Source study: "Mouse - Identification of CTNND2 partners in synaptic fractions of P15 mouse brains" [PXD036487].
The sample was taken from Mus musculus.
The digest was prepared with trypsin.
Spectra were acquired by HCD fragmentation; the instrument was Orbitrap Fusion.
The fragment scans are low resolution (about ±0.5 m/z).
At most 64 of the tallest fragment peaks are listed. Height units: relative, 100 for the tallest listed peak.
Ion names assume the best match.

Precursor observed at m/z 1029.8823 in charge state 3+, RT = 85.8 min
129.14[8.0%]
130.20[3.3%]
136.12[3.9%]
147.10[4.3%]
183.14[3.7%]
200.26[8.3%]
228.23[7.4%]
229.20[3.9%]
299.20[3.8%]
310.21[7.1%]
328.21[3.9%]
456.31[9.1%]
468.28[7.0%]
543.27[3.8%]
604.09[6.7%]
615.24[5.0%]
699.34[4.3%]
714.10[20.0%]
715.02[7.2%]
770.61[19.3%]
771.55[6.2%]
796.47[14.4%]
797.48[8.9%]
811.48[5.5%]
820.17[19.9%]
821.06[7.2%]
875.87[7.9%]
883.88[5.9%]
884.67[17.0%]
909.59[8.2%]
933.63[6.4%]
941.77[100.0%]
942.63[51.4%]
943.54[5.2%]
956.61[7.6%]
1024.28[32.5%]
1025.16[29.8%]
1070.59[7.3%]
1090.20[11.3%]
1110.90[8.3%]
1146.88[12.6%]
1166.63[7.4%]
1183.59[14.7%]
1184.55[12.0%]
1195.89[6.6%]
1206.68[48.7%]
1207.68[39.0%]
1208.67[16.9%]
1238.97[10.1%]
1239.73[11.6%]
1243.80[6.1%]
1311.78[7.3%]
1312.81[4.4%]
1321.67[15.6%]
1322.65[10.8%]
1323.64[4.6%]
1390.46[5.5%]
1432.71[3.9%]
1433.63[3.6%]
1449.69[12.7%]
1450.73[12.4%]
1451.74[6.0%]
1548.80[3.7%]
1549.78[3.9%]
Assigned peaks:
147.10 → y1 +K
310.21 → y2 +Y
468.28 → y4 +SA
796.47 → y8
909.59 → y9 +L
1206.68 → y12 +PSL
1321.67 → y13 +D
1449.69 → y14 +Q
1548.80 → y15 +V
228.23 → b2 +NL
299.20 → b3 +A
543.27 → b5 +ED
699.34 → b6 +R
956.61 → b9 +SGI
1070.59 → b10 +N
1183.59 → b11 +L
1311.78 → b12 +K
714.10 → b13^2 +D
770.61 → b14^2 +L
820.17 → b15^2 +V
883.88 → b16^2 +Q
941.77 → b17^2 +D
1090.20 → b20^2 +PSL
1146.88 → b21^2 +L
129.14 → y1-H2O
1432.71 → y14-NH3
200.26 → a2
136.12 → immonium Y
797.48 → y8 isotope
1184.55 → b11 isotope
1207.68 → y12 isotope
1312.81 → b12 isotope
1322.65 → y13 isotope
1433.63 → y14-NH3 isotope
1450.73 → y14 isotope
1549.78 → y15 isotope
Suggested sequence: NLAEDRSGINLKDLVQDPSLLGGTISAYK
Match confidence: 99%
Runners-up: none found
PTMs: none | Precursor mass error: +0.1 ppm | Share of listed intensity explained: 62% | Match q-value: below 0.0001 | Neutral mass: 3086.625 Da